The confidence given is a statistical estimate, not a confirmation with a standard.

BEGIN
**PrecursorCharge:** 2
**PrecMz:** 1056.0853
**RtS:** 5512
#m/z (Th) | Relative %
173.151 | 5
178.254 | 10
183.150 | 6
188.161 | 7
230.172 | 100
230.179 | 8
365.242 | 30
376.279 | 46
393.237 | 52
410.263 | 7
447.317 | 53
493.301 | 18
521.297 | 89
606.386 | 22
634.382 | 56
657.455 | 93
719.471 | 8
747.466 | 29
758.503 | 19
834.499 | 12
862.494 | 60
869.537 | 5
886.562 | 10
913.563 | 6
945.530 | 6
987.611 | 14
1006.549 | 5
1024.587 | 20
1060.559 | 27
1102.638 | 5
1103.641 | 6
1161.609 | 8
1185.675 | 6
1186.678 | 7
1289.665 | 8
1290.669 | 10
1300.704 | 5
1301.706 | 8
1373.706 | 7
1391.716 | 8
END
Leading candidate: [TMT6plex]-YQLLDM[Oxidation]DTQTPIAK[TMT6plex] - almost certain, 99%
Calculated monoisotopic mass: 2110.1386 Da; Error: +8.3 ppm; Matched intensity: 90%; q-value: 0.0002; Protein: Acetate kinase (ackA, B8FRT2); Protein positions: 15-28; Protein's organism: Desulfitobacterium hafniense; Order not shown by the fragments: P11-I12
Peak identities: 376.279 -> y1 +K[TMT6plex], 447.317 -> y2 +A, 657.455 -> y4 +PI, 758.503 -> y5 +T, 886.562 -> y6 +Q, 987.611 -> y7 +T, 1102.638 -> y8 +D, 393.237 -> b1 +[TMT6plex]-Y, 521.297 -> b2 +Q, 634.382 -> b3 +L, 747.466 -> b4 +L, 862.494 -> b5 +D, 869.537 -> y6-NH3, 1185.675 -> y9-CH4SO, 1300.704 -> y10-CH4SO, 945.530 -> b6-CH4SO, 1060.559 -> b7-CH4SO, 1161.609 -> b8-CH4SO, 1289.665 -> b9-CH4SO, 365.242 -> a1, 493.301 -> a2, 606.386 -> a3, 719.471 -> a4, 834.499 -> a5, 230.172 -> tag ion, 1103.641 -> y8 iso1, 1186.678 -> y9-CH4SO iso1, 1290.669 -> b9-CH4SO iso1, 1301.706 -> y10-CH4SO iso1

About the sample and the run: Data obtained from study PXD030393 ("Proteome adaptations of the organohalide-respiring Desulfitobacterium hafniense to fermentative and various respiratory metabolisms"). Sample origin: Desulfitobacterium hafniense DCB-2. Sample conditions: strain: DCB-2; material: cells; extract: OFF-Gel peptide fraction; fraction: 01. Protease for the digest: trypsin. Spectra from Orbitrap Fusion Lumos, fragmentation method HCD.